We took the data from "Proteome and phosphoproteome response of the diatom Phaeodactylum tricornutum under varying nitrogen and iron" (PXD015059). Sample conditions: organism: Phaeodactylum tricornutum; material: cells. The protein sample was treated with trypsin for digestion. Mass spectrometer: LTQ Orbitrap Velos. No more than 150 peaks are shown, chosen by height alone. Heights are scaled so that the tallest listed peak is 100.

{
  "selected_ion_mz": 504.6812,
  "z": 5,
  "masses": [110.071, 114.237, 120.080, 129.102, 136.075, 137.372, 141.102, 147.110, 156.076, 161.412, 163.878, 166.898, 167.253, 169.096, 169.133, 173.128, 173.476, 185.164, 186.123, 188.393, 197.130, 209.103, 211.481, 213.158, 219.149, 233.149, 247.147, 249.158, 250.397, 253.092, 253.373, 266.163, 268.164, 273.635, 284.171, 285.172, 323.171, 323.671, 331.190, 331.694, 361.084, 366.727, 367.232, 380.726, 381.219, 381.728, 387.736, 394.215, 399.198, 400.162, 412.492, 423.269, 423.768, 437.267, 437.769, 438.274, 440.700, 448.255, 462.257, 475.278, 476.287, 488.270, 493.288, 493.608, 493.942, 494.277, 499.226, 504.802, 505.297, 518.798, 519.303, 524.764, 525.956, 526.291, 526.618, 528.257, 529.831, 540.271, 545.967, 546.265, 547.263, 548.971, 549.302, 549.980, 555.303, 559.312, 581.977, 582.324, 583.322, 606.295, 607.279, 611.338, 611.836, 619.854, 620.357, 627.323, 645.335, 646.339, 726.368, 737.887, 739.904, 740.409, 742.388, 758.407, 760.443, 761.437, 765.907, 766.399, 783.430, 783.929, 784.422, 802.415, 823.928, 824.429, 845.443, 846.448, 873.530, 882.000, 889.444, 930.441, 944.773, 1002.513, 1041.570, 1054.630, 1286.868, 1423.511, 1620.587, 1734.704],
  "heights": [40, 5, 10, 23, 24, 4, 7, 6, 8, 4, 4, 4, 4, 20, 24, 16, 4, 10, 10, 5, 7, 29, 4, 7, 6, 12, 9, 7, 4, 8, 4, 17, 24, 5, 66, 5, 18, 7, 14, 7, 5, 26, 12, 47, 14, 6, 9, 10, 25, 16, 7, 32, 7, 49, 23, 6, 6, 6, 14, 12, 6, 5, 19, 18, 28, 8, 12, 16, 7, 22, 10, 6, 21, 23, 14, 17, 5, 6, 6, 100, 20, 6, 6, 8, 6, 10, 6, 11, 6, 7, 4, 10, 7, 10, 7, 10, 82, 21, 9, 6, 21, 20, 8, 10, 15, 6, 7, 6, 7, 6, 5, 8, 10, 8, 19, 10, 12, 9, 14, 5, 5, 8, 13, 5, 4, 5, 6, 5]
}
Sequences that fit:
* HAGKVPAVIYGAGKEPVSIVFDHK 99%
Calculated mass: 2518.3696 Da
Precursor mass error: -0.0 ppm
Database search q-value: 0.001
Measured neutral mass: 2518.370 Da
Order not fixed by the main ion series: H1-A2, G3-K4, P6-A7, G11-G13, K14-E15
Annotated peaks:
immonium H	110.071
immonium F	120.080
y1-H2O	129.102
immonium Y	136.075
internal PA-CO	141.102
y1	147.110
internal PA	169.096
internal VI-CO	185.164
internal GK	186.123
b2	209.103
internal VI	213.158
b5 2+	247.147
internal DH	253.092
internal VPA	268.164
y4 2+	273.635
y2	284.171
y2 iso1	285.172
y5 2+	323.171
y5 2+ iso1	323.671
b7 2+	331.190
b7 2+ iso1	331.694
internal VPAV	367.232
b8 2+	380.726
b4	394.215
y3	399.198
internal FDH	400.162
b9 2+	437.267
b9 2+ iso1	437.769
b9 2+ iso2	438.274
b5-H2O	475.278
b5	493.288
b15 3+	493.608
b15 3+ iso1	493.942
b15 3+ iso2	494.277
internal VFDH	499.226
b10 2+	518.798
b10 2+ iso1	519.303
b16 3+	525.956
b16 3+ iso1	526.291
y4-H2O	528.257
y4	546.265
y4 iso1	547.263
b13 2+	611.338
b13 2+ iso1	611.836
y5-H2O	627.323
y5	645.335
y5 iso1	646.339
b15 2+	739.904
b15 2+ iso1	740.409
y14 2+	742.388
y6	758.407
b8	760.443
y15 2+	823.928
y15 2+ iso1	824.429
y7	845.443
y7 iso1	846.448
b9	873.530
y9	1041.570